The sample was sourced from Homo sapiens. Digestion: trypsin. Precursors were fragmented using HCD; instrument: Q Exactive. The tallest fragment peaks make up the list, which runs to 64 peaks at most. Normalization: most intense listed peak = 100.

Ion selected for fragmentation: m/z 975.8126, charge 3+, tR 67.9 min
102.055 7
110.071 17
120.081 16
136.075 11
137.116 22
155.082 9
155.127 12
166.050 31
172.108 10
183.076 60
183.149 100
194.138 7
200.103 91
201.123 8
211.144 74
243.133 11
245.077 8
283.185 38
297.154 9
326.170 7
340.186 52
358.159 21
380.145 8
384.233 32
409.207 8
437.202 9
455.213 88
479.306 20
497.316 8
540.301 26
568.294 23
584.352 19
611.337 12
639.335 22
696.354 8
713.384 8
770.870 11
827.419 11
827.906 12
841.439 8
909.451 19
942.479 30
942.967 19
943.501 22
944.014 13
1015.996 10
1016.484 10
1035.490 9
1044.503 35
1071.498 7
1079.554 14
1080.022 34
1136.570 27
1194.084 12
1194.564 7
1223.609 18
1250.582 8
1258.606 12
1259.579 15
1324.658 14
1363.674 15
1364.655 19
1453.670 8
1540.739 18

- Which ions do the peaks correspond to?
  * 102.055 = imm. E
* 110.071 = imm. H
* 120.081 = imm. F
* 137.116 = y1-H2O
* 155.127 = y1
* 172.108 = a2
* 183.076 = b2-NH3
* 183.149 = PL-CO internal
* 194.138 = y2-H2O
* 200.103 = b2
* 201.123 = LS internal
* 211.144 = PL internal
* 243.133 = LE internal
* 245.077 = ED internal
* 283.185 = y3
* 297.154 = b3
* 340.186 = PLE internal
* 358.159 = LED internal
* 384.233 = y4
* 455.213 = PLED internal
* 479.306 = y5-H2O
* 497.316 = y5
* 568.294 = PLEDL internal
* 584.352 = y6
* 639.335 = PLEDLA internal
* 696.354 = y7-NH3
* 713.384 = y7
* 770.870 = y15++
* 827.419 = y16++
* 841.439 = y8
* 909.451 = y26+++
* 942.479 = y9
* 1015.996 = y19++
* 1035.490 = y20-H2O++
* 1044.503 = y20++
* 1071.498 = y21-NH3++
* 1079.554 = y10
* 1080.022 = y21++
* 1136.570 = y11
* 1194.084 = y23++
* 1223.609 = y12
* 1258.606 = y24++
* 1324.658 = y13
* 1363.674 = y26++
* 1540.739 = y15

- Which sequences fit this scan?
  1. AQPLEDLAGFTELSETSGHTQESLTAGK[+8.0142] - 0.99